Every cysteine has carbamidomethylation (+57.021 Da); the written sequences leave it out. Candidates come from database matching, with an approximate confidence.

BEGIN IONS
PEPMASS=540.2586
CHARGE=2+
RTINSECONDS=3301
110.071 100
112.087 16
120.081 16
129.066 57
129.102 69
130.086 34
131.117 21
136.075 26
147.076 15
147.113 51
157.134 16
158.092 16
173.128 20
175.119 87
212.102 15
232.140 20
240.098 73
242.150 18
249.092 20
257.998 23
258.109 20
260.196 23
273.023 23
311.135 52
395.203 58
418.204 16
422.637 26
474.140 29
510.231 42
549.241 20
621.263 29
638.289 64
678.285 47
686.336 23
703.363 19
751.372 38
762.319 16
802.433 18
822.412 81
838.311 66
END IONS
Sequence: EQALQDYGR (99%)
Chemical formula: C45H70N14O17
Theoretical neutral mass: 1078.5043 Da
Precursor error: -1.6 ppm
Bonds covered: 7 of 8
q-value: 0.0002
Ion assignments: R-17 immonium at 112.09, Y immonium at 136.08, y1-17 at 158.09, y1 at 175.12, y2 at 232.14, b2-18 at 240.10, internal-LQ at 242.15, b2 at 258.11, b3-18 at 311.14, y3 at 395.20, y4 at 510.23, y5-17 at 621.26, y5 at 638.29, y6 at 751.37, y7 at 822.41

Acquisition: Material from Mus musculus was analysed. Digestion protease: trypsin. Instrument: Orbitrap Exploris 480 (fragmentation by HCD).